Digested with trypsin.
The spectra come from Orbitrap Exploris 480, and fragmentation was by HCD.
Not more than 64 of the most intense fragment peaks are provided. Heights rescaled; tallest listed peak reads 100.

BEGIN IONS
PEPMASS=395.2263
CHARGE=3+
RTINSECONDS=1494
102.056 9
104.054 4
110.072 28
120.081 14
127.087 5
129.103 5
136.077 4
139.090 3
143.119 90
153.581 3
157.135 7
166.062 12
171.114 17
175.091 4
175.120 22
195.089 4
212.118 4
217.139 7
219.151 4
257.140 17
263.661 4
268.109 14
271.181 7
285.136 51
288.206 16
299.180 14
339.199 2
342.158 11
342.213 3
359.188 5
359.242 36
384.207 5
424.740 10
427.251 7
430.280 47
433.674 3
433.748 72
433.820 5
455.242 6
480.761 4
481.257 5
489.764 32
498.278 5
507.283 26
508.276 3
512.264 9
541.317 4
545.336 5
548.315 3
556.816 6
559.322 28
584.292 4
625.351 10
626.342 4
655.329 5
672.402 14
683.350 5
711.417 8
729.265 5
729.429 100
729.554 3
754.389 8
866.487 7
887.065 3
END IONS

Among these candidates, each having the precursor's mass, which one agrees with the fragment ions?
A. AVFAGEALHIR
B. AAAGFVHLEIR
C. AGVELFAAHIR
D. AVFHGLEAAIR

It is D, AVFHGLEAAIR.

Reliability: 0.99
Fragment assignments:
* 175.120 = y1+
* 288.206 = y2+
* 359.242 = y3+
* 430.280 = y4+
* 559.322 = y5+
* 672.402 = y6+
* 729.429 = y7+
* 866.487 = y8+
* 433.748 = y8++
* 507.283 = y9++
* 556.816 = y10++
* 171.114 = b2+
* 455.242 = b4+
* 512.264 = b5+
* 625.351 = b6+
* 754.389 = b7+
* 271.181 = y2-NH3+
* 342.213 = y3-NH3+
* 541.317 = y5-H2O+
* 711.417 = y7-H2O+
* 424.740 = y8-H2O++
* 498.278 = y9-H2O++
* 143.119 = a2+
* 195.089 = internal HG
* 257.140 = internal FH-CO
* 285.136 = internal FH
* 342.158 = internal FHG
* 384.207 = internal VFH
* 102.056 = immonium E
* 110.072 = immonium H
* 120.081 = immonium F